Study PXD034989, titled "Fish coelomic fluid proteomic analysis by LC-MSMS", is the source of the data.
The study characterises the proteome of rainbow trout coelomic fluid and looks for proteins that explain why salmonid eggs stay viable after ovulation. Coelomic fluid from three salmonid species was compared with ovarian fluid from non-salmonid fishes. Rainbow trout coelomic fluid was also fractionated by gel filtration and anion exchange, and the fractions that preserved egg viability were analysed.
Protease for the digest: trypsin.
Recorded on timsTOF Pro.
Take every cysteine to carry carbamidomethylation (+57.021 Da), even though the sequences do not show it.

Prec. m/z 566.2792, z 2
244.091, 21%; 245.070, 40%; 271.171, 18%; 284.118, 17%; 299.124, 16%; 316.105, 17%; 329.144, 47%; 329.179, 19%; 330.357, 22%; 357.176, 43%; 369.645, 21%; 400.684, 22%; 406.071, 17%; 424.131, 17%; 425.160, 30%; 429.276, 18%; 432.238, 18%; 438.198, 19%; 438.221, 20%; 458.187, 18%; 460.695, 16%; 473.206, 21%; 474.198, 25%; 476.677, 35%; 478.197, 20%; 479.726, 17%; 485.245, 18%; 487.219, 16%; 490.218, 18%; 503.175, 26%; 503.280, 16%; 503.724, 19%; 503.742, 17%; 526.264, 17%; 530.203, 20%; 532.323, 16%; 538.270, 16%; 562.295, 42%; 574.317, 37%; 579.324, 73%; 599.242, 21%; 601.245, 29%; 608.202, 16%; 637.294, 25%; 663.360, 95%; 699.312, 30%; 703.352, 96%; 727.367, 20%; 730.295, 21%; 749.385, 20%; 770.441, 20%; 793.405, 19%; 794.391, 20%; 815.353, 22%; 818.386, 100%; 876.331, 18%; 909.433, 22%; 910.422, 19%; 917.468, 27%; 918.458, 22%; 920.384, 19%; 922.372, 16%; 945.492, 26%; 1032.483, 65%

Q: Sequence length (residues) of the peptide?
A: Length: 11 residues.

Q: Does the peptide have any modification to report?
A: No, none.

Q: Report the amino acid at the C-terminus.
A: K = lysine.

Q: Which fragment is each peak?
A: 432.238 [y4]; 503.280 [y5 +A]; 574.317 [y6 +A]; 703.352 [y7 +E]; 818.386 [y8 +D]; 917.468 [y9 +V]; 1032.483 [y10 +D]; 815.353 [b8]; 357.176 [internal AADV]

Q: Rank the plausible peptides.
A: VDVDEAADVAK (99%)

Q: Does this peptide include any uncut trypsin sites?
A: None present.